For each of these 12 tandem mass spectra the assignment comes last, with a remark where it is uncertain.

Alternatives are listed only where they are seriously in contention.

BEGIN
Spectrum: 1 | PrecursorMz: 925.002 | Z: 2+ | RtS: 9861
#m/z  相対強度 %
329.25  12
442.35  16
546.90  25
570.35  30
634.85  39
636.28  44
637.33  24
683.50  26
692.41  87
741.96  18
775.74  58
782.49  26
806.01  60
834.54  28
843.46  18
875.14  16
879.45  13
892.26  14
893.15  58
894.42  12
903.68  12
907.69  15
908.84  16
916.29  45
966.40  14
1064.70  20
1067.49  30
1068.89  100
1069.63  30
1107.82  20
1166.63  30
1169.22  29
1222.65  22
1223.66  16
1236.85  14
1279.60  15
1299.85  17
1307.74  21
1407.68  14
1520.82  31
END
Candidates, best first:
* [+229.1629]-VLQIVTNRDDVQGY	0.99
Peak annotations:
329.25 b1+
442.35 b2+
570.35 b3+
634.85 b9++
683.50 b4+
692.41 b10++
741.96 b11++
782.49 b5+
806.01 b12++
834.54 b13++ or y7-H2O+
916.29 precursor-H2O++
966.40 y8+
1067.49 y9+
1166.63 y10+
1279.60 y11+
1407.68 y12+
1520.82 y13+

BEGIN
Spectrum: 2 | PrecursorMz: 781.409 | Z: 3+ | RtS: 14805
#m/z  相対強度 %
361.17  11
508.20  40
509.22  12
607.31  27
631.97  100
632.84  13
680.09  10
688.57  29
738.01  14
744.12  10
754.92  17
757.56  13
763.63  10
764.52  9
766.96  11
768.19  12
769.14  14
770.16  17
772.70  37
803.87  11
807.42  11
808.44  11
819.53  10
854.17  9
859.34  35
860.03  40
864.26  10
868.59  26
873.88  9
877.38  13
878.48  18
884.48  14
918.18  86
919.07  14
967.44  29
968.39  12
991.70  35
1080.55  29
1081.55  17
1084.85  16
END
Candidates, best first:
* [+229.1629]-LFQC[+57.0215]VTGNIIC[+57.0215]SIVFGER	0.90
Peak annotations:
361.17 y3+
508.20 y4+
509.22 y4+ isotope
607.31 y5+
631.97 b9++
688.57 b10++
807.42 y7+
868.59 b13++
877.38 b5+
918.18 b14++
967.44 y8+
968.39 y8+ isotope
991.70 b15++
1080.55 y9+
1081.55 y9+ isotope
1084.85 b17++

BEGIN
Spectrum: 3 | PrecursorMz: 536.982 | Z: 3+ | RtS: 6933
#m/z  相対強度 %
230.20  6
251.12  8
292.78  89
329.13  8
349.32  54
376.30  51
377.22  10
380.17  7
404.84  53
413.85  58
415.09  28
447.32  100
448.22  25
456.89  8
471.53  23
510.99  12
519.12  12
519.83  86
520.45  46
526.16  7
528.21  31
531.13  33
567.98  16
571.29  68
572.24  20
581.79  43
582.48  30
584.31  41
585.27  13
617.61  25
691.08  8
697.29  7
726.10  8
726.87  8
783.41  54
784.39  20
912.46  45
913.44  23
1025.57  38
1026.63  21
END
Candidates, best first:
* [+229.1629]-VIEPN[+0.9840]EIHAK[+229.1629]	0.99
Peak annotations:
292.78 y3++
329.13 b1+
349.32 y4++
376.30 y1+
377.22 y1+ isotope
413.85 y5++
447.32 y2+
448.22 y2+ isotope
456.89 b6++
471.53 y6++
510.99 y7-H2O++
519.83 y7++
531.13 precursor-H2O+++
571.29 b3+
572.24 b3+ isotope
581.79 b8++
584.31 y3+
585.27 y3+ isotope
617.61 b9++
697.29 y4+
783.41 b5+
784.39 b5+ isotope
912.46 b6+
913.44 b6+ isotope
1025.57 b7+
1026.63 b7+ isotope

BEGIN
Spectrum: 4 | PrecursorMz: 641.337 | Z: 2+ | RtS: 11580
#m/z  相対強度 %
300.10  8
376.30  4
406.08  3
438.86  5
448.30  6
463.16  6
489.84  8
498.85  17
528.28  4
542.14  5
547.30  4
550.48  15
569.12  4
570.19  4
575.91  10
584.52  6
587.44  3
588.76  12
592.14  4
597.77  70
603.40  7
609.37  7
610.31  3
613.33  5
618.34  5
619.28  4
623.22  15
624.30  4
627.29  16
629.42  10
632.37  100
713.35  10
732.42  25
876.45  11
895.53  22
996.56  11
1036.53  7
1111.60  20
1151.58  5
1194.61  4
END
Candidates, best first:
* [+229.1629]-LQLEYC[+57.0215]NL	0.65
Peak annotations:
406.08 y3+
569.12 y4+
584.52 b3+
632.37 precursor-H2O++
713.35 b4+
876.45 b5+
1036.53 b6+

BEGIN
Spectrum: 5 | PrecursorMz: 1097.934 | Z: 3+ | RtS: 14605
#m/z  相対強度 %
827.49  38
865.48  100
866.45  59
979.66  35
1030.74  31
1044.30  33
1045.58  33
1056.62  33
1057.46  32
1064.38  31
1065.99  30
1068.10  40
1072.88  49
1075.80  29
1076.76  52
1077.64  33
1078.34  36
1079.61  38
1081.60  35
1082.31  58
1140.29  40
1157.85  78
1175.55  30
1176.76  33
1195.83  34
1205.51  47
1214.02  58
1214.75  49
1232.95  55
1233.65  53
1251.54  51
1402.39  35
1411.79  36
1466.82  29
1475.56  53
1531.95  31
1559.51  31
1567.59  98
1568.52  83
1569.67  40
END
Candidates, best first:
* [+229.1629]-LQSGLVWTNC[+57.0215]WLIRELNLPFGGMK[+229.1629] with an M+1 precursor	0.40
* [+229.1629]-LQSGLVWTN[+0.9840]C[+57.0215]WLIRELNLPFGGMK[+229.1629]	0.15
The 1 Da shift has two readings: isotope or deamidation.
Peak annotations (first sequence):
827.49 b6+
865.48 y6+
866.45 y6+ isotope
1075.80 y8-NH3+
1205.51 y9+
1214.02 b18++
1232.95 y18++

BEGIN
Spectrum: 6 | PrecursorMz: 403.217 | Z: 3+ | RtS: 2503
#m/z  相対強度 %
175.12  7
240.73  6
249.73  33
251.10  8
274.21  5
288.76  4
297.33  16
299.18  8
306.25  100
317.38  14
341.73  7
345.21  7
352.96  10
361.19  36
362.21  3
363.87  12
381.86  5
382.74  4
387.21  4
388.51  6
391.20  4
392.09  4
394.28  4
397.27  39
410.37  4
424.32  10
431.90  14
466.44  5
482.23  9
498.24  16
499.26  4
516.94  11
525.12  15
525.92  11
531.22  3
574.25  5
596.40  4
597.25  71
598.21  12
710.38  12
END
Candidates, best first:
* [+229.1629]-HDDIHSVR	0.98
Peak annotations:
175.12 y1+
249.73 y4++
274.21 y2+
297.33 y5-H2O++
299.18 b3++
306.25 y5++
361.19 y3+
362.21 y3+ isotope
363.87 y6++
397.27 precursor-H2O+++
424.32 b5++
482.23 b2+
498.24 y4+
499.26 y4+ isotope
597.25 b3+
598.21 b3+ isotope
710.38 b4+

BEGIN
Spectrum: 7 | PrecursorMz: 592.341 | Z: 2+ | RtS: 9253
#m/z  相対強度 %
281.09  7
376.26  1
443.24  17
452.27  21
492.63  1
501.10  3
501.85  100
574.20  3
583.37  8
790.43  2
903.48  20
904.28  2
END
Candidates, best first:
* [+229.1629]-TVTSATIVY	0.90
Peak annotations:
281.09 y2+
376.26 y3-H2O+
583.37 precursor-H2O++
790.43 b6+
903.48 b7+
904.28 b7+ isotope

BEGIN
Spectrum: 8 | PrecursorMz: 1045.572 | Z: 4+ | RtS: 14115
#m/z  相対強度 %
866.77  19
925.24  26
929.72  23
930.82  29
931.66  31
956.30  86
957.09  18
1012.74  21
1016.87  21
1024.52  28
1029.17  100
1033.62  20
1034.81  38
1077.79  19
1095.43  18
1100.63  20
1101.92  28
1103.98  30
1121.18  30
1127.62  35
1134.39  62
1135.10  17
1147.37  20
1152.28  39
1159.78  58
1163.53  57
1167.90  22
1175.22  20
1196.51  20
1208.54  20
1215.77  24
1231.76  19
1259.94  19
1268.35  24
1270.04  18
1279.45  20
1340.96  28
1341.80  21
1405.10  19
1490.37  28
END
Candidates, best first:
* [+229.1629]-LLVVYPWTQRYFDSFGDLSSASAIMGNPK[+229.1629]VK[+229.1629] with an M+2 precursor	0.85
Peak annotations:
929.72 y4+
956.30 b13++
1100.63 y6+ or b7+
1101.92 b16++
1121.18 y26+++
1134.39 y18++
1208.54 y28+++
1215.77 b18++
1231.76 y7+
1268.35 b30+++

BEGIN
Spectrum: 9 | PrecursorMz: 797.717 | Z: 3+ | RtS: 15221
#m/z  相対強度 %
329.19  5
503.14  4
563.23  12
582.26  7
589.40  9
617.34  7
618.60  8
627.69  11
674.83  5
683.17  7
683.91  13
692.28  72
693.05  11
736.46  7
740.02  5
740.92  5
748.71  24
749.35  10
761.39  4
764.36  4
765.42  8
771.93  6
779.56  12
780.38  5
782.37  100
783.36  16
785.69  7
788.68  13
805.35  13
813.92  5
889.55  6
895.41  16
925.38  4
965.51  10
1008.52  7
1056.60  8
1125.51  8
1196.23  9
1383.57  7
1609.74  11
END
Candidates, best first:
* [+229.1629]-VFIM[+15.9949]DNC[+57.0215]EELIPEYLNF	0.99
Peak annotations:
329.19 b1+
563.23 b7++
589.40 b3+
627.69 b8++
692.28 b9++
736.46 b4+
740.02 b10-H2O++
748.71 b10++
764.36 y6-H2O+
765.42 y6-NH3+
782.37 y6+
783.36 y6+ isotope
805.35 b11++
895.41 y7+
965.51 b6+
1008.52 y8+
1056.60 b15++
1125.51 b7+
1383.57 b9+
1609.74 b11+

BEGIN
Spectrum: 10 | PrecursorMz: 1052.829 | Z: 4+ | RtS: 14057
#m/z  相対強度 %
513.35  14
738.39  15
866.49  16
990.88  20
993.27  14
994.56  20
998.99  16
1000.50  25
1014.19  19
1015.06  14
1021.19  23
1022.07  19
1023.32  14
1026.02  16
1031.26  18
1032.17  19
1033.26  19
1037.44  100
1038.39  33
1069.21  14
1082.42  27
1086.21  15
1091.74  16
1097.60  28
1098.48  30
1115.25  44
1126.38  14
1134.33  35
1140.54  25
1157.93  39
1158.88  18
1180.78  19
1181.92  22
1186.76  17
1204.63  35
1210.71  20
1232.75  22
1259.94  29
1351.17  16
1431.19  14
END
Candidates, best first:
* [+229.1629]-GLLPEELTPLILETQK[+229.1629]QFSYTHIC[+57.0215]AGASAFGK[+229.1629] with an M+1 precursor	0.75
Peak annotations:
513.35 b3+
738.39 y5+
866.49 y7+
1097.60 y9+
1181.92 b17++
1210.71 y10+
1232.75 y29+++
1431.19 b21++

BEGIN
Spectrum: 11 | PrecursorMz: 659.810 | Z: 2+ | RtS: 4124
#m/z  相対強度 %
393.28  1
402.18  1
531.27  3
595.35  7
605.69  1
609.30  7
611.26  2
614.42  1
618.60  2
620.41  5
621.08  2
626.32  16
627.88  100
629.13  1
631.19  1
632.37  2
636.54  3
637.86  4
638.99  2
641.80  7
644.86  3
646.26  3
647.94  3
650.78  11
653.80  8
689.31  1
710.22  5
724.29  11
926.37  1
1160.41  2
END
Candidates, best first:
* [+229.1629]-YTDDTAM[+15.9949]TR	0.45
Peak annotations:
595.35 y5+
609.30 b3+
650.78 precursor-H2O++
710.22 y6+
724.29 b4+

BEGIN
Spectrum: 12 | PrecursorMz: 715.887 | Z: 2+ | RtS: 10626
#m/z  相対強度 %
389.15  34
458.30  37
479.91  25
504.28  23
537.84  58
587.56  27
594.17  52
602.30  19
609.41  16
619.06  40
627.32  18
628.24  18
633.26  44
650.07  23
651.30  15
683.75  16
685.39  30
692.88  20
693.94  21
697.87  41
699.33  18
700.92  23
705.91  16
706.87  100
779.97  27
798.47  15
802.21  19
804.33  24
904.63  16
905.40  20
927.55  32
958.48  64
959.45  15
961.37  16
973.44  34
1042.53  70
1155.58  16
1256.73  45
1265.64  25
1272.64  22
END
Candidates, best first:
* [+229.1629]-LDQVLEDVDR	0.99
Peak annotations:
389.15 y3+
458.30 b2+
504.28 y4+
633.26 y5+
685.39 b4+
706.87 precursor-H2O++
798.47 b5+
927.55 b6+
973.44 y8+
1042.53 b7+
1256.73 b9+

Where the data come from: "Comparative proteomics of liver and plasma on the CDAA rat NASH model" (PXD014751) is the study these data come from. Taxonomy: Rattus norvegicus. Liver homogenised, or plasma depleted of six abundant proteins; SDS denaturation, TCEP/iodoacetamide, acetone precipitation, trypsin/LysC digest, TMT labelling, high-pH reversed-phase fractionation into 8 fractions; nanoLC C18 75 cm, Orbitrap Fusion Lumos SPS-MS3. Conditions of this sample: strain: Han Wistar (RjHan:WI); time: 12 weeks on diet; diet: CDAA and CSAA animals mixed in one TMT plex. Proteolysis was carried out with trypsin. Mass spectrometer Orbitrap Fusion Lumos, fragmentation CID. The fragment scans are low resolution (about ±0.5 m/z).